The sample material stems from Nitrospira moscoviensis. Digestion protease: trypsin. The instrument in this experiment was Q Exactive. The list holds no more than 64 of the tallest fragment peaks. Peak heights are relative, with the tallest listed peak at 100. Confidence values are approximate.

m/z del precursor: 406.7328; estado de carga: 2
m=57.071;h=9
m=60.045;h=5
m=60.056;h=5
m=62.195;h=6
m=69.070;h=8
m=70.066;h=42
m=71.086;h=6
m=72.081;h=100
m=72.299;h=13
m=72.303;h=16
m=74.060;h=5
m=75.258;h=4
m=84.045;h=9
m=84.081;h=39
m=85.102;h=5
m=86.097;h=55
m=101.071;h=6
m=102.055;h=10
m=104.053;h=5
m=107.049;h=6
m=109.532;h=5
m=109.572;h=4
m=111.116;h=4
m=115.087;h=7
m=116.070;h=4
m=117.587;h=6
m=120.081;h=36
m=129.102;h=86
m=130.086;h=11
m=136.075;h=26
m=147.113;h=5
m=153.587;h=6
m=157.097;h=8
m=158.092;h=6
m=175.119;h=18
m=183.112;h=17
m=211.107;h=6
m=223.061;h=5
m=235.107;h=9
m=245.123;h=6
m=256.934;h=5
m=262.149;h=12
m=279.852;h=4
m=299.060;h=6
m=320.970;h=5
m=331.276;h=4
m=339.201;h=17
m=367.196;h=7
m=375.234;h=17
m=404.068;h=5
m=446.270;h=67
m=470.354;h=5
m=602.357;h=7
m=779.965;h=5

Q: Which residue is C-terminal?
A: Arginine, i.e. R.

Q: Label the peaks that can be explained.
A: 175.119 (y1); 262.149 (y2); 375.234 (y3); 446.270 (y4); 602.357 (y6); 211.107 (b2); 367.196 (b4); 158.092 (y1-NH3); 245.123 (y2-NH3); 84.045 (a1); 183.112 (a2); 339.201 (a4); 129.102 (VG-CO internal); 157.097 (VG internal); 60.045 (imm S); 72.081 (imm V); 86.097 (imm L/I); 101.071 (imm Q)

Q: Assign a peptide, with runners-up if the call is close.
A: (pyro)-QVGVALSR
ID confidence: near certain
Alternative assignments: none

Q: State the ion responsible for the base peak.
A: It is imm V at m/z 72.081: the immonium ion of valine.

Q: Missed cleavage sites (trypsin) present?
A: No site was missed.